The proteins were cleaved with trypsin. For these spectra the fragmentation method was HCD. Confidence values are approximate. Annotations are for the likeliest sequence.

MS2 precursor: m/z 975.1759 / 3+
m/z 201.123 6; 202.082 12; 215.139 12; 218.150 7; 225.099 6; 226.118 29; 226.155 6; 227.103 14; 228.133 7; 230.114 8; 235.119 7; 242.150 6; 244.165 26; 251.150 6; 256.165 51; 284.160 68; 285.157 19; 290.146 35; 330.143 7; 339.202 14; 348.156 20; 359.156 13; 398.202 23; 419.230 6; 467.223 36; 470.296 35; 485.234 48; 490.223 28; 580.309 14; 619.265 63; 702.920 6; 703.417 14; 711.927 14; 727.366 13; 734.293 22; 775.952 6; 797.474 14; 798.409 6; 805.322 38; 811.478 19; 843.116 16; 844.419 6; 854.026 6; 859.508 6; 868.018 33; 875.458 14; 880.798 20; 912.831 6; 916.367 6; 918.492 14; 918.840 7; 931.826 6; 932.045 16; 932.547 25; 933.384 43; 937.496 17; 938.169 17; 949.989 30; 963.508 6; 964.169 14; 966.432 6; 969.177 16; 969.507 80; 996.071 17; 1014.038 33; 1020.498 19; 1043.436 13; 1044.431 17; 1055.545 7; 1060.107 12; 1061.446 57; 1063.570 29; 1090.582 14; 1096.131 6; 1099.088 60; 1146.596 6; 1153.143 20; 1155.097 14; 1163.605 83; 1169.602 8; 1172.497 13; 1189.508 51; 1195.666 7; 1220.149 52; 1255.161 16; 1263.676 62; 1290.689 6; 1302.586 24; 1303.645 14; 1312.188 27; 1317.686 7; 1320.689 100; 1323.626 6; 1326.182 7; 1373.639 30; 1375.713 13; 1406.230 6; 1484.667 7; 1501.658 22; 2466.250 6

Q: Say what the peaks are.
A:
- y2, 290.15
- y4, 490.22
- y5, 619.27
- y6, 734.29
- y7, 805.32
- y8, 933.38
- y9, 1061.45
- y10, 1189.51
- y11, 1302.59
- y12, 1373.64
- y13, 1501.66
- y16++, 949.99
- y17++, 1014.04
- y18++, 1063.57
- y19++, 1099.09
- y20++, 1163.61
- y21++, 1220.15
- y22++, 1263.68
- y23++, 1320.69
- y23+++, 880.80
- y24+++, 918.49
- y25+++, 937.50
- b3, 284.16
- b4, 398.20
- b5, 485.23
- b7, 727.37
- b8, 798.41
- b13++, 711.93
- b14++, 775.95
- b15++, 811.48
- b16++, 868.02
- b17++, 932.05
- b18++, 996.07
- b19++, 1060.11
- b21++, 1153.14
- b24++, 1317.69
- y8-NH3, 916.37
- y9-H2O, 1043.44
- y9-NH3, 1044.43
- y10-NH3, 1172.50
- y13-NH3, 1484.67
- y19-NH3++, 1090.58
- y20-NH3++, 1155.10
- y22-NH3++, 1255.16
- y23-NH3++, 1312.19
- b5-H2O, 467.22
- b6-H2O, 580.31
- b13-H2O++, 702.92
- b13-NH3++, 703.42
- b16-NH3++, 859.51
- a3, 256.17
- precursor-H2O+++, 969.18
- precursor-NH3+++, 969.51
- internal SL, 201.12
- internal NS, 202.08
- internal LN, 228.13
- internal IQ, 242.15
- internal GLN, 285.16
- b17++ iso1, 932.55

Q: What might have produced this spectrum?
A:
1. [Acetyl]-AGLNSLEAVKRKIQALQQQADEAEDR, 0.99